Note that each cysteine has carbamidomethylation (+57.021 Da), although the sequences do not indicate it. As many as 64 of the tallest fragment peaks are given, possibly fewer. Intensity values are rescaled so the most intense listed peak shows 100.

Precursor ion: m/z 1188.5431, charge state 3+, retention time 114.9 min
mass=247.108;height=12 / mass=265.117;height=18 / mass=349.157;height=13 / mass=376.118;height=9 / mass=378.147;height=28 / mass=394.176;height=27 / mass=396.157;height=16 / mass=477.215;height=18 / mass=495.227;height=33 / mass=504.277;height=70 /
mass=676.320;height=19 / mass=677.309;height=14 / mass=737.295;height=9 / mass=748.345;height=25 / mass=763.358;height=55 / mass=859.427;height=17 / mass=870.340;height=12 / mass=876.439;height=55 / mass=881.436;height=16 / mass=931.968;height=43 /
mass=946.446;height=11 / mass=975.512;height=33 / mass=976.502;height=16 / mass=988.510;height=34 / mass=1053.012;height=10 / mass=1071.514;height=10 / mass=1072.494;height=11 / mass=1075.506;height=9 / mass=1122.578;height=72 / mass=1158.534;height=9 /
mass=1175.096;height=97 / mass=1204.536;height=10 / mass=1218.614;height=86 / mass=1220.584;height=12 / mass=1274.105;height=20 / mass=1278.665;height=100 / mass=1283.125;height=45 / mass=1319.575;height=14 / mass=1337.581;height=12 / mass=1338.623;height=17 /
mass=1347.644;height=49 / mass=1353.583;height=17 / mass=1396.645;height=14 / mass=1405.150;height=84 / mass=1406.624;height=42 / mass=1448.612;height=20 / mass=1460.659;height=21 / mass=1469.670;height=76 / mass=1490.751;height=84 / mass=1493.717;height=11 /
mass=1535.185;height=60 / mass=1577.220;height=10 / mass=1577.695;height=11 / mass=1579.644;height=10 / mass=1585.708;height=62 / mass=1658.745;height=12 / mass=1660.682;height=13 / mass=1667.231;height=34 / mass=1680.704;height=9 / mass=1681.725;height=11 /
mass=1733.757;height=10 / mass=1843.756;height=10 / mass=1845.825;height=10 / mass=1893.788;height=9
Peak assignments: 504.28 = y4 | 676.32 = y6 | 763.36 = y7 | 876.44 = y8 | 975.51 = y9 | 1122.58 = y10 | 1278.67 = y12 | 1490.75 = y14 | 881.44 = y16++ | 931.97 = y17++ | 988.51 = y18++ | 1053.01 = y19++ | 1175.10 = y21++ | 1218.61 = y22++ | 1283.13 = y23++ | 1347.64 = y24++ | 1405.15 = y25++ | 1469.67 = y26++ | 1535.19 = y27++ | 1585.71 = y28++ | 1667.23 = y29++ | 394.18 = b3 | 495.23 = b4 | 870.34 = b7 | 859.43 = y8-NH3 | 1274.11 = y23-H2O++ | 1338.62 = y24-H2O++ | 1396.65 = y25-NH3++ | 1460.66 = y26-H2O++ | 1577.22 = y28-NH3++ | 1658.75 = y29-NH3++ | 477.22 = b4-H2O | 737.30 = b6-H2O | 247.11 = internal YT-H2O | 265.12 = internal YT | 376.12 = internal MED | 378.15 = internal MYT-H2O | 396.16 = internal MYT
Candidates:
1. VMYTMEDEESPFEITRDPDGVFVLSGDSLER | 99%
Theoretical neutral mass: 3562.6120 Da | Precursor mass error: -1.3 ppm | Bond coverage: 21 of 30

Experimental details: The biological material was derived from Bacillus atrophaeus ATCC 9372. Conditions of this sample: strain: ATCC 9372; material: spores; extract: SDS-PAGE single band, trypsin digest. The digestion used trypsin. The measurements were made on Q Exactive HF.